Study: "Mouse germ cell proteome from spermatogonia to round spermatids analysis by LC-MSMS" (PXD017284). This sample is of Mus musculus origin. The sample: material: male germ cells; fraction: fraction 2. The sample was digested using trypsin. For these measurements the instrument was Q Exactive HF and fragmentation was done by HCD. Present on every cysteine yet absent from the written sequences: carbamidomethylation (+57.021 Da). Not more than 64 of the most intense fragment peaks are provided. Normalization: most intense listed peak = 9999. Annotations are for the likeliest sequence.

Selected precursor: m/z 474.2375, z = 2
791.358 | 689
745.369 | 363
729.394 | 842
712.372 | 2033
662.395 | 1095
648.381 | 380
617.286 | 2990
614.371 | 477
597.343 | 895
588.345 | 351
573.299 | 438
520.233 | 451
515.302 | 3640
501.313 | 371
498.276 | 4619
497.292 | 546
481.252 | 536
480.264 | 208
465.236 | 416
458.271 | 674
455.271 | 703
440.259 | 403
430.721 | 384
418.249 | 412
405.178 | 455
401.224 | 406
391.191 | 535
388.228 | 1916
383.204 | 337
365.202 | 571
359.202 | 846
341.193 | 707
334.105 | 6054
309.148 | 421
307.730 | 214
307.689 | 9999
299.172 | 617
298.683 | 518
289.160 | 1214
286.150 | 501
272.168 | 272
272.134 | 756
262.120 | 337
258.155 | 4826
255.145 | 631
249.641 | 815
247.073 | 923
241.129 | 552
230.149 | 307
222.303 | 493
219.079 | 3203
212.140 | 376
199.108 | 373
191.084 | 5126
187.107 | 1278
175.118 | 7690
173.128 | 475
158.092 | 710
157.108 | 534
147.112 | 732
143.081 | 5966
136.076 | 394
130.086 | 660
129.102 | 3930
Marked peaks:
- 175.12: y1
- 418.25: y3
- 515.30: y4
- 258.16: y4++
- 614.37: y5
- 307.69: y5++
- 729.39: y6
- 365.20: y6++
- 430.72: y7++
- 219.08: b2
- 334.11: b3
- 157.11: y1-H2O
- 158.09: y1-NH3
- 401.22: y3-NH3
- 497.29: y4-H2O
- 498.28: y4-NH3
- 249.64: y4-NH3++
- 597.34: y5-NH3
- 298.68: y5-H2O++
- 712.37: y6-NH3
- 191.08: a2
- 465.24: parent-H2O++
- 247.07: int MD
- 341.19: int PSR
- 440.26: int VPSR
Putative peptide: SMDVPSRR - high, 99%
Mods: none; Calculated mass: 946.4654 Da; Error: -5.3 ppm; Intensity explained: 63%; Backbone bonds with an ion: 6 of 7; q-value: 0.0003; Protein match: U2 snRNP-associated SURP motif-containing protein (U2surp, Q6NV83); Position in protein: 244-251; Neutral mass: 946.460 Da; Order taken from the database: S6-R7